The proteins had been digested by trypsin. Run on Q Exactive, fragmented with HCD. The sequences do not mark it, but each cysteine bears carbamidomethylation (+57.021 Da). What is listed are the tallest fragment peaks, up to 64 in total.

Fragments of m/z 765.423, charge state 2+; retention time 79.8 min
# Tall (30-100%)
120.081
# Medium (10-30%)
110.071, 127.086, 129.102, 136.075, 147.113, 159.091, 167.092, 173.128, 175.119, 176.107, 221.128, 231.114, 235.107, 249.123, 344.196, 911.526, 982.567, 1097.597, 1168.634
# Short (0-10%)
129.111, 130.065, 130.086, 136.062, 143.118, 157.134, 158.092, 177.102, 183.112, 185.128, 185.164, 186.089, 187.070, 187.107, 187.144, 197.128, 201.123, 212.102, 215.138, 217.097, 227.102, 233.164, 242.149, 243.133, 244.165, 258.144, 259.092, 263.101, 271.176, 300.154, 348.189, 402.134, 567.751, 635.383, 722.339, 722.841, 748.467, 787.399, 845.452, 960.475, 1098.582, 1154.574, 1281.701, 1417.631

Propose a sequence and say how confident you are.
FTIADAYLFTVLR
Certainty: 99%

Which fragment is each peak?
120.081 is F immonium, 136.075 is Y immonium, 157.134 is int IA-CO, 158.092 is y1-NH3, 173.128 is int TV-CO, 175.119 is y1, 183.112 is int TV-H2O, 185.128 is int IA, 187.070 is int AD, 187.144 is int TI-CO, 197.128 is int TI-H2O, 201.123 is int TV, 215.138 is int TI, 221.128 is a2, 231.114 is b2-H2O, 235.107 is int AY, 249.123 is b2, 271.176 is y2-NH3, 300.154 is int IAD, 344.196 is b3-H2O, 348.189 is int AYL, 635.383 is y5, 748.467 is y6, 911.526 is y7, 982.567 is y8, 1097.597 is y9, 1168.634 is y10, 1281.701 is y11

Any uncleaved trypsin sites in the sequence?
No site was missed.

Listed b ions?
b2.